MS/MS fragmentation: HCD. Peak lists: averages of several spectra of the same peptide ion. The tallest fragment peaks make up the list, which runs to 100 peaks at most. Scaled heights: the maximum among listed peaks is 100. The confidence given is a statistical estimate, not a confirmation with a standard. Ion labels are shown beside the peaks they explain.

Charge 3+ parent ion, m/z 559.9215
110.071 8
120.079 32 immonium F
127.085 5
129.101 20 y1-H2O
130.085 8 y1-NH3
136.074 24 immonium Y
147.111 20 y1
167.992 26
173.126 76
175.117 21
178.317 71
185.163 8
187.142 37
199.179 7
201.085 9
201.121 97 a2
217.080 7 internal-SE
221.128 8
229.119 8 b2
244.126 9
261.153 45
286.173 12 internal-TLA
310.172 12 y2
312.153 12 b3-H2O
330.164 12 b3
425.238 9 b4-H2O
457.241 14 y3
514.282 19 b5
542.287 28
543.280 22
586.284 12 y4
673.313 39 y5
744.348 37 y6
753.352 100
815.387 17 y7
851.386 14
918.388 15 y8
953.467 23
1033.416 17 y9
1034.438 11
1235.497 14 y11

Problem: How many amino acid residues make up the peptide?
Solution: 15 amino acid residues.

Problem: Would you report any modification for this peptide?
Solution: No, there is none to report.

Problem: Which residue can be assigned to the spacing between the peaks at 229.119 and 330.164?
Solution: gap=101.045; residue=threonine (T); residue mass=101.048

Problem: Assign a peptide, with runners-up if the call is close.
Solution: DITLAMDCAASEFYK [99%]

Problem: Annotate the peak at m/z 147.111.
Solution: m/z 147.111 is due to y1, that is, the last residue (K), charge 1+.

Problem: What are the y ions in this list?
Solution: y1, y2, y3, y4, y5, y6, y7, y8, y9 and y11.